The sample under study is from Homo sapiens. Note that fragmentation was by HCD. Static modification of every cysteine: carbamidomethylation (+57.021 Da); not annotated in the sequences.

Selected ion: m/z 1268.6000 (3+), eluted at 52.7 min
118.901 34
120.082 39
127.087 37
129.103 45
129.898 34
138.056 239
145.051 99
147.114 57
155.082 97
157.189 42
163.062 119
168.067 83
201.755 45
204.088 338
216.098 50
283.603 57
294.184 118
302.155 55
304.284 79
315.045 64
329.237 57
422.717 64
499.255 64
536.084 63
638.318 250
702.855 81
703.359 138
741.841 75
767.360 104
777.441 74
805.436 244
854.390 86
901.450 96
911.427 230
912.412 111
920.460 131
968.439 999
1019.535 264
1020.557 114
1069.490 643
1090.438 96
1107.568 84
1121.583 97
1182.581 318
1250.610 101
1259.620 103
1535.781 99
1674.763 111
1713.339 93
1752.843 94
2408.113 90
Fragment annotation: 120.08 -> imm(F) | 127.09 -> int PG-CO | 129.10 -> y1-H2O | 147.11 -> y1 | 155.08 -> int PG | 216.10 -> int SQ | 294.18 -> y2 | 302.16 -> int FPG | 638.32 -> y5 | 767.36 -> y6 | 854.39 -> y7 | 911.43 -> y8 | 968.44 -> y9 | 1069.49 -> y10 | 1182.58 -> y11
Best candidate: PFPGHLVDVSGTGTLSQSYQYKVCLTGGSETNEFK
ID confidence: good, 90%
Calculated mass: 3802.8149 Da
Intensity explained: 45%
Cleavages seen: 9 of 34
Organism: Homo sapiens
Precursor neutral mass: 3802.778 Da